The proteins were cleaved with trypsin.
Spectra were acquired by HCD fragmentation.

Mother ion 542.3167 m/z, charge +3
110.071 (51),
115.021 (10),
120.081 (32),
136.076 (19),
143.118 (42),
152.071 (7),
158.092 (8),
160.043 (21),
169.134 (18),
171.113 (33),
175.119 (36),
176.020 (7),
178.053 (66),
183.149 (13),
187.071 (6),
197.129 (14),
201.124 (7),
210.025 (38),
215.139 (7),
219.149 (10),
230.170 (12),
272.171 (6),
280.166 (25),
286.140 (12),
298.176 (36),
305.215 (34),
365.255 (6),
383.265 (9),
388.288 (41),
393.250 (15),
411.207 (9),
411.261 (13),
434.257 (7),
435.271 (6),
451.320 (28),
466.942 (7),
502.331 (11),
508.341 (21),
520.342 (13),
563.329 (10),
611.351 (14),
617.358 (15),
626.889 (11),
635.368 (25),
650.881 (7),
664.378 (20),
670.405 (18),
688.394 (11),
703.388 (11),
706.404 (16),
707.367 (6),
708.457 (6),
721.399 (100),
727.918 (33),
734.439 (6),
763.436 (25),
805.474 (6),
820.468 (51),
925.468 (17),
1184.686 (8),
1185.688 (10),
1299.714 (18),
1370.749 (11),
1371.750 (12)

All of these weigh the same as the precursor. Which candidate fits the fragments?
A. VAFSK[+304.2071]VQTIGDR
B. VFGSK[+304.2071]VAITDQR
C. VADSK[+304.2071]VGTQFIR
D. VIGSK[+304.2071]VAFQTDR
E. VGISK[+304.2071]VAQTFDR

It is C, VADSK[+304.2071]VGTQFIR.

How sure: 99%
Assignments: {"y6": 721.399, "y7": 820.468, "a2": 143.118, "y1": 175.119, "tag ion": 305.215, "b2": 171.113, "y10^2": 727.918, "immonium F": 120.081, "y11^2": 763.436, "int DSK[+304.2071]": 635.368, "y5": 664.378, "y9^2": 670.405, "int ADSK[+304.2071]": 706.404, "int DSK[+304.2071]-18": 617.358, "b3": 286.140, "y6-18": 703.388, "y8^2": 626.889, "y4": 563.329, "y1-17": 158.092, "int DSK[+304.2071]V": 734.439, "y3": 435.271, "b5": 805.474}